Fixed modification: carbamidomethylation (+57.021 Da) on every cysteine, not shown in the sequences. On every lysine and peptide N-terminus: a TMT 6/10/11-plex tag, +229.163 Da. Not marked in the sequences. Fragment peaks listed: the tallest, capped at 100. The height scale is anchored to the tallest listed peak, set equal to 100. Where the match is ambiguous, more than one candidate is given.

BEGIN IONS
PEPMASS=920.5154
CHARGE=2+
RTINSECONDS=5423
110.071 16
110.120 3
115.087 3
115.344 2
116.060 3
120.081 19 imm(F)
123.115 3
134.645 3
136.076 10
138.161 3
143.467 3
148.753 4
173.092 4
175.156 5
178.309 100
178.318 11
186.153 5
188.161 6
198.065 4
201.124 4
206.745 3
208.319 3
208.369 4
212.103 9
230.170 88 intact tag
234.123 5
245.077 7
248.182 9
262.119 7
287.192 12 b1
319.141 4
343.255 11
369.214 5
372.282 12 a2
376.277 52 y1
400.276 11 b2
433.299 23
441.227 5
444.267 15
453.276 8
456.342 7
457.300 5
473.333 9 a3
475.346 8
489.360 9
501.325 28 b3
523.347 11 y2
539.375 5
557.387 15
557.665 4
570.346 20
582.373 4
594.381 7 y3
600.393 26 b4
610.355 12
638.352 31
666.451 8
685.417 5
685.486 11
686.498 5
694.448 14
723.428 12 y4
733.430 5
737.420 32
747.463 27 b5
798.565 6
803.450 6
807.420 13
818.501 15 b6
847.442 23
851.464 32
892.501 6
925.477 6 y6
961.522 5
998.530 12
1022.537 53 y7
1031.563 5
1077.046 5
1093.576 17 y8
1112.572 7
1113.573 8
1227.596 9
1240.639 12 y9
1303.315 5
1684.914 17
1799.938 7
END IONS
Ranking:
1. GLTVFAPSDEAFK | confident
Formula: C80[13C]8H136N16[15N]2O24; Monoisotopic mass: 1839.0184 Da; Matched intensity: 38%; Backbone bonds with an ion: 11 of 12; Observed mass: 1839.016 Da

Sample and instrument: Taxonomy: Arabidopsis thaliana. Experimental condition: strain: Col-4; material: seedlings; genotype: wild type; medium: half-strength Murashige and Skoog, 1% sucrose, agar; fraction: 5. Proteolysis was carried out with trypsin. Spectra from Orbitrap Fusion Lumos, fragmentation method HCD.